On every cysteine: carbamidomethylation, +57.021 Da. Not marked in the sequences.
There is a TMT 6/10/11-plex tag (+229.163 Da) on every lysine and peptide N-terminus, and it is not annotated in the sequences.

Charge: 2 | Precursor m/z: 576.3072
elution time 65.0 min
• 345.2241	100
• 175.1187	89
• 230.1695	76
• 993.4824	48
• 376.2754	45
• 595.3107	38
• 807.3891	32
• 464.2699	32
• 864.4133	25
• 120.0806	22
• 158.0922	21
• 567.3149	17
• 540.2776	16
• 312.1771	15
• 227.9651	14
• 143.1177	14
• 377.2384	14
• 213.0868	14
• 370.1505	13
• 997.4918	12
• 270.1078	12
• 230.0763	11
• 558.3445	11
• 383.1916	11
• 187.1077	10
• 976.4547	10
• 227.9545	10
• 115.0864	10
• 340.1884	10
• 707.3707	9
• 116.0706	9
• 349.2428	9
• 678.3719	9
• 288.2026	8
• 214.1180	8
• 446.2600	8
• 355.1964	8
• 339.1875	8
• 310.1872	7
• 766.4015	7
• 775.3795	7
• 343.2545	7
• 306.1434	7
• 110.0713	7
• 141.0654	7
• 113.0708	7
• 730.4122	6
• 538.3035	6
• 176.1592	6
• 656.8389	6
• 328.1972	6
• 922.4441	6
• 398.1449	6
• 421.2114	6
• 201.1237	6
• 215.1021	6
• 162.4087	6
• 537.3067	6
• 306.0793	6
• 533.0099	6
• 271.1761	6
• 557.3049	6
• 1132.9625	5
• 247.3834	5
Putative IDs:
1) FSMPDGLR (secure)
PTMs: only the fixed ones
Mass error: -0.8 ppm
Source protein: Open rectifier potassium channel protein 1 (Ork1, Q94526)
Position in protein: 536-543
Protein's organism: Drosophila melanogaster
Observed mass: 1150.600 Da
Order not shown by the fragments: P4-D5
Fragment assignments: 120.0806 (imm. F), 158.0922 (y1-NH3), 175.1187 (y1), 213.0868 (int(PD)), 230.1695 (cleaved tag), 270.1078 (int(PDG)), 271.1761 (y2-NH3), 288.2026 (y2), 328.1972 (y3-NH3), 345.2241 (y3), 349.2428 (a1), 377.2384 (b1), 383.1916 (int(PDGL)), 446.2600 (b2-H2O), 464.2699 (b2), 540.2776 (y5-NH3), 557.3049 (y5), 567.3149 (a3), 595.3107 (b3), 775.3795 (y7), 807.3891 (b5), 864.4133 (b6)

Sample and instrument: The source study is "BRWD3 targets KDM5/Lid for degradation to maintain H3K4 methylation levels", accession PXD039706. The sample is from Drosophila melanogaster. Recorded for this sample: material: embryos; time: 18-24 h after egg laying; extract: anti-HA immunoprecipitation; mixed conditions: BRWD3-HA IP and Oregon-R control IP, 3 replicates each. The protein sample was treated with trypsin for digestion. Note that the data were acquired on Orbitrap Fusion with HCD fragmentation.